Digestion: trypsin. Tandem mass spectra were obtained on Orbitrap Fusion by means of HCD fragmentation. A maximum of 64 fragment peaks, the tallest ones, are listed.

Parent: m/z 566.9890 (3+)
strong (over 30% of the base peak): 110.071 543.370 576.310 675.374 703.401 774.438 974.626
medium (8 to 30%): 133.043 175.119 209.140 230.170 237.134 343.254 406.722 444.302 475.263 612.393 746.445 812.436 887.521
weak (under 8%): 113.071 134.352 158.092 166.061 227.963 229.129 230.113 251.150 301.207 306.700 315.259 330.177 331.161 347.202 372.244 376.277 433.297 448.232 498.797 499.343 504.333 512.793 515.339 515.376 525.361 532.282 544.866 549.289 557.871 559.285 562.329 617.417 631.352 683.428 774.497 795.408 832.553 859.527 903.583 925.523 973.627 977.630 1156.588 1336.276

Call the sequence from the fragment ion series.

A precursor at m/z 566.9890 with charge 3+ means a neutral mass of 1697.945 Da.

y ladder, read from the C-terminal end, beginning with water plus a proton (19.018):
y1 175.119: +156.101 = R
y3 347.202: +172.083 = possibly A + T
y4 475.263: +128.061 = Q
y5 576.310: +101.047 = T
y6 675.374: +99.064 = V
y7 812.436: +137.062 = H
y8 925.523: +113.087 = L/I
y10 1156.588: +231.065 = possibly A + C(+57.02)
From the last y ion to the whole peptide (MH+): 542.36 = an unresolved gap

b series (read from the N-terminus; start 1.007, a proton):
b1 343.254: +342.247 = L/I with the terminal +229.16
b2 444.302: +101.048 = T
b3 543.370: +99.068 = V
b4 703.401: +160.031 = C(+57.02)
b5 774.438: +71.037 = A
b6 887.521: +113.083 = L/I

Sequence with mass gaps: (tmt)-LTVC(cam)ALHVTQ<gap 172.083>R. Any L could be I.

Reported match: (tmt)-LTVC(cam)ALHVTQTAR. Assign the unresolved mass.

Gap 172.083 -> TA (172.085)
The peptide's calculated mass is 1697.945 Da.

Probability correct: 0.99
Ions assigned: y1 175.119, y3 347.202, y4 475.263, y5 576.310, y6 675.374, y7 812.436, y7^2 406.722, y8 925.523, y10 1156.588, b1 343.254, b2 444.302, b3 543.370, b4 703.401, b5 774.438, b6 887.521, b7^2 512.793, b8^2 562.329, y1-NH3 158.092, y2-NH3 229.129, y3-NH3 330.177, y5-NH3 559.285, y7-NH3 795.408, b3-H2O 525.361, a1 315.259, a3 515.376, a5 746.445, a6 859.527, HV-CO internal 209.140, TQ internal 230.113, HV internal 237.134, LH internal 251.150, TQT internal 331.161, H immonium 110.071, C(cam) immonium 133.043, whole tag 230.170